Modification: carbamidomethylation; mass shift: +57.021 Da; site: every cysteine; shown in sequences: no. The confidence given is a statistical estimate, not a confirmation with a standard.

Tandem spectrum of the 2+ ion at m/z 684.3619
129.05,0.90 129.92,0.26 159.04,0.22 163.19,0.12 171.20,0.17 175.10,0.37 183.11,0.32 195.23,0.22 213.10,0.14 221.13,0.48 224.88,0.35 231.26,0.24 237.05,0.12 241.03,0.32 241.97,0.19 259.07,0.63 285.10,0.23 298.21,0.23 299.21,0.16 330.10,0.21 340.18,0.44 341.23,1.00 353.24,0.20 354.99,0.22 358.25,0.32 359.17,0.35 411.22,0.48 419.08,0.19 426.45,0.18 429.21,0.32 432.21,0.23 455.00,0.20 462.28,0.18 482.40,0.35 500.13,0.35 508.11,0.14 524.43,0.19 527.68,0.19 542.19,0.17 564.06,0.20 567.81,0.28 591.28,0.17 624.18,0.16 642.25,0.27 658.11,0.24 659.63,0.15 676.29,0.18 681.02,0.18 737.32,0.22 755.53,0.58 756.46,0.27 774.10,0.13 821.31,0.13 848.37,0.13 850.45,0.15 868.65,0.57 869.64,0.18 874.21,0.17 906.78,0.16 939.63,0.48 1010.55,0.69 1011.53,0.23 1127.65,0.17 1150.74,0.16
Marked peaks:
y3 341.23
y6 642.25
y7 755.53
y8 868.65
y9 939.63
y10 1010.55
b2 259.07
b3 358.25
b4 429.21
b5 500.13
y1-H2O 129.05
y7-H2O 737.32
y8-H2O 850.45
b2-H2O 241.03
b3-H2O 340.18
b4-H2O 411.22
a2 231.26
a3 330.10
y7 isotope 756.46
y8 isotope 869.64
y10 isotope 1011.53
Peptide matches:
  EEVAAIITAEHGK | 0.99
Mods: none
Monoisotopic mass: 1366.7092 Da
Matched intensity: 50%
Backbone bonds with an ion: 7 of 12
Source protein: methylmalonate-semialdehyde dehydrogenase (CoA acylating) (MSMEI_2387, I7FBH2)
Protein positions: 82-94
Protein's organism: Mycolicibacterium smegmatis
Measured neutral mass: 1366.709 Da
Order not fixed by the main ion series: T8-E10, H11-K13

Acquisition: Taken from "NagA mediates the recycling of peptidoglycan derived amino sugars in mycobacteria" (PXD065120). Organism of origin: Mycolicibacterium smegmatis. Sample details: material: whole cells; medium: Middlebrook 7H9; time: mid-exponential phase (OD600 0.8); genotype: wild type. Peptides were generated by digestion with trypsin. Run on Orbitrap Fusion. The fragment scans are low resolution (about ±0.5 m/z).